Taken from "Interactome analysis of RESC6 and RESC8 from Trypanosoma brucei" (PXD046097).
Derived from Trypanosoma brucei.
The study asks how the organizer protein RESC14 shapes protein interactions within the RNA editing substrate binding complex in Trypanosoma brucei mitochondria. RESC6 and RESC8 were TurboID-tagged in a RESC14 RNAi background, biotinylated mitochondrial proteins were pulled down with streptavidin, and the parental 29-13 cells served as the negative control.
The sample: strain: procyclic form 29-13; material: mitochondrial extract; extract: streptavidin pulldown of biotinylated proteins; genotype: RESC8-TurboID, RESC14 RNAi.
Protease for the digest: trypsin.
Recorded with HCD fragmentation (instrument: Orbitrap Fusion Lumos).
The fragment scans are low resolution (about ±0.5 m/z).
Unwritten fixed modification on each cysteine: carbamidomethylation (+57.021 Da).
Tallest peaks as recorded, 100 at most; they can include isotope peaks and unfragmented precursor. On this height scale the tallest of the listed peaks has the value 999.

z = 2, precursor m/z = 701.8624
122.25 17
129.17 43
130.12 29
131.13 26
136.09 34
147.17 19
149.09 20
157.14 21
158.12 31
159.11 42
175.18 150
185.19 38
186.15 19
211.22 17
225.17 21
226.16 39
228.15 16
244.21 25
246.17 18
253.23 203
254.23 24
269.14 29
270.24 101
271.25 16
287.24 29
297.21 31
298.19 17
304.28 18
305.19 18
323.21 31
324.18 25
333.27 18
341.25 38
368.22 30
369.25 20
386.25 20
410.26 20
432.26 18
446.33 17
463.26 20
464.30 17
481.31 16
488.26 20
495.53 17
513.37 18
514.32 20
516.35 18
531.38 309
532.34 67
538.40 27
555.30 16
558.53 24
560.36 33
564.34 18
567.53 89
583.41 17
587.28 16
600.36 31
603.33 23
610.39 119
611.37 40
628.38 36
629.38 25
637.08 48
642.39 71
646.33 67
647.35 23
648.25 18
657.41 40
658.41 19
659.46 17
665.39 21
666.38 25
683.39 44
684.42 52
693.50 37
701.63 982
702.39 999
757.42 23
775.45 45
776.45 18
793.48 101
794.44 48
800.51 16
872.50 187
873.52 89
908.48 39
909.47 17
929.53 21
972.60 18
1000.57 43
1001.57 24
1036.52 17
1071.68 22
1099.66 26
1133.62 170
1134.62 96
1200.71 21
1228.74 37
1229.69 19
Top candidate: IRPQDFN(deam)GAVER
ID confidence: confident, 99%
Modifications: deamidation on N7; Elemental formula: C60H95N19O20; Calculated mass: 1401.7001 Da; Precursor error: +7.2 ppm; Intensity explained: 40%; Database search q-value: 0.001
Peaks accounted for:
ion	m/z
y(1)-H2O	157.14
y(1)-NH3	158.12
y(1)	175.18
b(2)-NH3	253.23
b(2)	270.24
y(2)-NH3	287.24
y(2)	304.28
y(3)-NH3	386.25
y(5)-H2O	513.37
y(5)-NH3	514.32
y(5)	531.38
y(5)+i	532.34
y(10)(2+)	567.53
b(5)	610.39
b(5)+i	611.37
y(6)-H2O	628.38
y(6)	646.33
y(6)+i	647.35
b(6)	757.42
y(7)-H2O	775.45
y(7)	793.48
y(7)+i	794.44
b(7)	872.50
b(7)+i	873.52
y(8)	908.48
y(8)+i	909.47
b(8)	929.53
a(9)	972.60
b(9)	1000.57
b(9)+i	1001.57
y(9)	1036.52
b(10)	1099.66
y(10)	1133.62
y(10)+i	1134.62
a(11)	1200.71
b(11)	1228.74
b(11)+i	1229.69